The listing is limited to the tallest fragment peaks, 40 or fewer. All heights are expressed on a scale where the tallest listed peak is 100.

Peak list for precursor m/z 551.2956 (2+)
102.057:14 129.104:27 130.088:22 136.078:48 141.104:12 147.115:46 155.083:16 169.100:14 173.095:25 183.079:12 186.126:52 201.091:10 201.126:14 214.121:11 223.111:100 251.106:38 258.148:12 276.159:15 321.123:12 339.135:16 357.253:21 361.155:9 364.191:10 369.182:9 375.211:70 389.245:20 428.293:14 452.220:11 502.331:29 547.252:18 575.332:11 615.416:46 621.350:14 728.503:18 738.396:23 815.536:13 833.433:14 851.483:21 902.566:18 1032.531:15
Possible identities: {"SYLYSIPMK": "almost certain"}
PTMs: none | Molecular formula: C52H80N10O14S | Error: +17.3 ppm | Bonds covered: 5 of 8 | Precursor neutral mass: 1100.577 Da
Fragment matches: 223.111 (a2) | 375.211 (y3) | 136.078 (imm(Y)) | 147.115 (y1) | 251.106 (b2) | 129.104 (y1-H2O) | 738.396 (y6) | 130.088 (y1-NH3) | 851.483 (y7) | 201.126 (internal SI) | 575.332 (y5) | 364.191 (b3)

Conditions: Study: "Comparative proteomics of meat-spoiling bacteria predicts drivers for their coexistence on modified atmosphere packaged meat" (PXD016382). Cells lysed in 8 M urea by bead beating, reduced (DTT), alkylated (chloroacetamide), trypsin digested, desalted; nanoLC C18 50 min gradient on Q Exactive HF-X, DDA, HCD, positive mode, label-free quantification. Protease for the digest: trypsin. The peptide ions were fragmented by HCD; the mass spectrometer was Q Exactive HF-X.